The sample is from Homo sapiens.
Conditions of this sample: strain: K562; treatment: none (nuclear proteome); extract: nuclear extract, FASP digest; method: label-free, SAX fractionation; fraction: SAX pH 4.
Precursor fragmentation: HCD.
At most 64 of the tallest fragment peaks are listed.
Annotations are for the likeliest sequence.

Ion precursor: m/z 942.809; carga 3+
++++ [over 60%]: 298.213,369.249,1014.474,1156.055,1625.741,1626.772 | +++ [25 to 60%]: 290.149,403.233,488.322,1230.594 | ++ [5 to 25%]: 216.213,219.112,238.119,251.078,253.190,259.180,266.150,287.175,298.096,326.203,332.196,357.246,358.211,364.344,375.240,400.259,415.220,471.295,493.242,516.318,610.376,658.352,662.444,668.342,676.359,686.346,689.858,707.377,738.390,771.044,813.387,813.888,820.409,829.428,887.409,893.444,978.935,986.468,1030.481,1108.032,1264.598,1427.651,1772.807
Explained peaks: 493.24 [y4], 707.38 [y6 +TL], 893.44 [y8 +AD], 1030.48 [y9 +H], 1264.60 [y11 +YA], 1427.65 [y12 +Y], 1625.74 [y14 +PT], 813.39 [y14++], 1772.81 [y15 +F], 1014.47 [y18++ +GPT], 1156.06 [y21++ +PSV], 298.21 [b3 +ALL], 369.25 [b4 +A], 516.32 [b5 +F], 238.12 [y4-H2O++], 488.32 [a5], 219.11 [int(AF)], 332.20 [int(LAF)], 813.89 [y14++ isotope]
Suggested sequence: ALLAFPSVGPTFPTYYAHADTLC(+57.02)SVK, probability 90%
Molecular formula: C132H196N30O37S
Calculated mass: 2825.4098 Da
Cleavages seen: 12 of 25
From protein: Midasin (MDN1, Q9NU22)
Protein positions: 3438-3463
Protein's organism: Homo sapiens